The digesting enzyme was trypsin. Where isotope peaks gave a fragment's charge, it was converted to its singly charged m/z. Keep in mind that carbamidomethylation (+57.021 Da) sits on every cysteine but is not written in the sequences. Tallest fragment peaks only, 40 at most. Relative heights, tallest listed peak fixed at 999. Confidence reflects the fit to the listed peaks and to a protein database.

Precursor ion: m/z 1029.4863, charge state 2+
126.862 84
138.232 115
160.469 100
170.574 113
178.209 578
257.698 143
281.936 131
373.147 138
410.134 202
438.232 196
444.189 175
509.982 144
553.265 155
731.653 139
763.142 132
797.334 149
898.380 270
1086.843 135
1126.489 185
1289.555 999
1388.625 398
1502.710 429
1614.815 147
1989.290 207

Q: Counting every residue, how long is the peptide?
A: 19 residues.

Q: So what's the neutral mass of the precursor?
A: Take the m/z, subtract 1.00728, multiply what remains by 2, and you get 2056.958 Da.

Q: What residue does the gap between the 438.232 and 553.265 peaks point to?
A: The separation is 115.033, consistent with aspartate (D) at residue mass 115.027.

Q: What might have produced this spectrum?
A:
* NSNGAILVYDITDEDSFGK, probability 0.99

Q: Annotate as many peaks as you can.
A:
438.232,y4
553.265,y5 +D
797.334,y7 +DE
898.380,y8 +T
1126.489,y10 +DI
1289.555,y11 +Y
1388.625,y12 +V
1614.815,y14 +IL
373.147,b4
444.189,b5 +A

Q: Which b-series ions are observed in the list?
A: b4 and b5.